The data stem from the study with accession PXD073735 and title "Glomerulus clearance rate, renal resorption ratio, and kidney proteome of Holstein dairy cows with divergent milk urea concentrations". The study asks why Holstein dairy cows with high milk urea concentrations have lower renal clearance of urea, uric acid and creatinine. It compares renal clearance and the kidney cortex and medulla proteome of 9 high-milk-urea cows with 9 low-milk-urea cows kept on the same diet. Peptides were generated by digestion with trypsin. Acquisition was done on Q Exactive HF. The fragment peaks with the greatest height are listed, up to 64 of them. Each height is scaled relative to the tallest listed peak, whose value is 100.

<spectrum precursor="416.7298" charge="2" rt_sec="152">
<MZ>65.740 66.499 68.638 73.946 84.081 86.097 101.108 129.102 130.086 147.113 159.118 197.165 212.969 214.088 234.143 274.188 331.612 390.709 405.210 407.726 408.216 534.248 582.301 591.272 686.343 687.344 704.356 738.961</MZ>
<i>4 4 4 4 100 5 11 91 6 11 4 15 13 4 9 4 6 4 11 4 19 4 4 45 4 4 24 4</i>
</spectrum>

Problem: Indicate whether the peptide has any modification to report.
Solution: Modifications to report: none.

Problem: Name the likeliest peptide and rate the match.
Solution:
1. KLGEGNSK, confident

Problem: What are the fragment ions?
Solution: y1 +K at 147.113, y2 +S at 234.143, y4 +GN at 405.210, y5 +E at 534.248, y6 +G at 591.272, y7 +L at 704.356, b7 at 686.343, y1-H2O at 129.102, y1-NH3 at 130.086, y7-NH3 at 687.344, a1 at 101.108, p-H2O²⁺ at 407.726, p-NH3²⁺ at 408.216, K-NH3 immonium at 84.081, L/I immonium at 86.097

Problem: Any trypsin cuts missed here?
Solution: Missed after K1; count 1.

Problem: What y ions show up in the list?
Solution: y1, y2, y4, y5, y6 and y7.

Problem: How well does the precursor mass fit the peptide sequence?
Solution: The computed m/z is 416.7298; the error is therefore 0.0 ppm.

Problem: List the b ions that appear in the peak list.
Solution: b7.